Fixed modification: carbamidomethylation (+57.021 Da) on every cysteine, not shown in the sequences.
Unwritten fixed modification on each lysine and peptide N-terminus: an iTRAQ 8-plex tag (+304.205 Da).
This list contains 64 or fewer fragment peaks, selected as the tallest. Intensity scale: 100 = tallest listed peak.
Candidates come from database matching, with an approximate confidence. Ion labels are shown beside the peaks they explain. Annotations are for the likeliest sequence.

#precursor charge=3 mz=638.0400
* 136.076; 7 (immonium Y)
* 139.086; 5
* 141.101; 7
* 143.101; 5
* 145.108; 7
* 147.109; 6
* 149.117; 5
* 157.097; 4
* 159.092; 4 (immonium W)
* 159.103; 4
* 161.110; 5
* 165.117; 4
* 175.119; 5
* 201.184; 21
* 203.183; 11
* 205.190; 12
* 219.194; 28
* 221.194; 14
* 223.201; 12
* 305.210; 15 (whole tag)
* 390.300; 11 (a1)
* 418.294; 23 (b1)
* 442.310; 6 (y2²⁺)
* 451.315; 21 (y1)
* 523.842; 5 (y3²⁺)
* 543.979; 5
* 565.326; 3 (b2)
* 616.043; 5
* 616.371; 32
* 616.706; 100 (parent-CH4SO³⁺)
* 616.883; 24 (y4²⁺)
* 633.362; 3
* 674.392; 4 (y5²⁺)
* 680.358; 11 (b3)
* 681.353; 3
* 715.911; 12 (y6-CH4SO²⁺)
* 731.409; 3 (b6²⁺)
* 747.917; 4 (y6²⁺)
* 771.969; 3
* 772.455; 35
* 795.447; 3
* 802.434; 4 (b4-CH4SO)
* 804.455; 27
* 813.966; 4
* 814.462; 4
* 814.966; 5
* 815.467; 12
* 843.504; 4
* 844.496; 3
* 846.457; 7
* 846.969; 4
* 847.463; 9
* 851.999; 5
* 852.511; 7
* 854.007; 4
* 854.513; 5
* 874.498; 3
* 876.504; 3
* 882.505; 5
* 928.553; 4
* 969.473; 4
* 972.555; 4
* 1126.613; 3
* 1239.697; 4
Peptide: IM[+15.9949]DWYKK (firm)
Error: -3.9 ppm
Explained intensity: 41%
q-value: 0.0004
Source protein: Transaldolase (PTTT1_LOCUS7228, A0A8J9X1Q8)
Location: 108-114
Taxon: Phaeodactylum tricornutum

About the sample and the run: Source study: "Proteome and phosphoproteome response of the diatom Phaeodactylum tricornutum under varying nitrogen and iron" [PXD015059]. The sample analysed here came from Phaeodactylum tricornutum. The sample: material: cells. Proteins were subjected to digestion with trypsin. Measured on LTQ Orbitrap Velos.